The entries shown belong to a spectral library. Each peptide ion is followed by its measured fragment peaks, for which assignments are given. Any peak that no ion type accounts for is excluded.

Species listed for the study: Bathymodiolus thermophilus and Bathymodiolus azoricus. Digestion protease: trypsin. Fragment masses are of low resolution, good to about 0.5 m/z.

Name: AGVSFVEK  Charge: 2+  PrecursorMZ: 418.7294
pic 200.24 intensité 3 = a3
pic 228.20 intensité 11 = b3
pic 276.28 intensité 6 = y2
pic 297.37 intensité 5 = b4-H2O
pic 315.45 intensité 8 = b4
pic 354.88 intensité 50 = y6^2
pic 375.48 intensité 7 = y3
pic 383.44 intensité 5 = y7^2
pic 410.02 intensité 50 = precursor-H2O^2
pic 522.27 intensité 15 = y4
pic 561.27 intensité 5 = b6
pic 609.42 intensité 100 = y5
pic 610.47 intensité 28 = y5 M+1
pic 708.51 intensité 40 = y6
pic 709.46 intensité 12 = y6 M+1
pic 765.54 intensité 11 = y7
Est. probability: 99%

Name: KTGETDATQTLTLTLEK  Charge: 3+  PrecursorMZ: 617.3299
pic 490.38 intensité 40 = y4
pic 491.44 intensité 17 = y4 M+1
pic 508.42 intensité 33 = b10-H2O^2
pic 523.82 intensité 14 = y9^2
pic 564.93 intensité 81 = b11-H2O^2
pic 603.46 intensité 35 = y5
pic 604.51 intensité 16 = y5 M+1
pic 672.09 intensité 35 = b13-H2O^2
pic 704.53 intensité 100 = y6
pic 705.48 intensité 30 = y6 M+1
pic 804.57 intensité 19 = b8
pic 817.58 intensité 27 = y7
pic 818.74 intensité 16 = y7 M+1
pic 843.74 intensité 25 = b16-H2O^2
pic 852.57 intensité 27 = b16^2 or y16-H2O^2
pic 918.60 intensité 17 = y8
pic 1033.53 intensité 15 = b10
Est. probability: 99%